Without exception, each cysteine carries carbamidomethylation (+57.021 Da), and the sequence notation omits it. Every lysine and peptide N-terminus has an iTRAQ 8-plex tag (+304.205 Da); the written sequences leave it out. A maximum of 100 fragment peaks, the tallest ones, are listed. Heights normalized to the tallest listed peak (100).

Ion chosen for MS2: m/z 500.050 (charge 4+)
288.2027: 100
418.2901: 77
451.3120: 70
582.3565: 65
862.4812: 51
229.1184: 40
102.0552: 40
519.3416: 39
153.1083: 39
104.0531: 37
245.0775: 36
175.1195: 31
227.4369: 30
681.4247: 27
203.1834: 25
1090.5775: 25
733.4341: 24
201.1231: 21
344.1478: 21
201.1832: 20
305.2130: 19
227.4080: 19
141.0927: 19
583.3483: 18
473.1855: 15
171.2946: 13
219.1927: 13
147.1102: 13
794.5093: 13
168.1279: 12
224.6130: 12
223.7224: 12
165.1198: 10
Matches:
1. ITVDEVELLVMK - near certain
Elemental formula: C76[13C]14H157N19[15N]2O26S | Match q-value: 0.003 | Measured neutral mass: 1996.171 Da
Labelled peaks:
ion	m/z
y1 +K	451.3120
y2 +M	582.3565
y3 +V	681.4247
y4 +L	794.5093
b1 +I	418.2901
b2 +T	519.3416
b4 +VD	733.4341
b5 +E	862.4812
b7 +VE	1090.5775
internal TV	201.1231
internal EV	229.1184
internal DE	245.0775
internal DEVE	473.1855
E immonium	102.0552
M immonium	104.0531
whole tag	305.2130

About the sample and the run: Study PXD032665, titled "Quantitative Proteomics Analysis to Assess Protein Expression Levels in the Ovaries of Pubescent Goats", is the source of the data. The sample was prepared from Capra hircus. Protein cleavage by trypsin. Mass spectrometer: Q Exactive HF.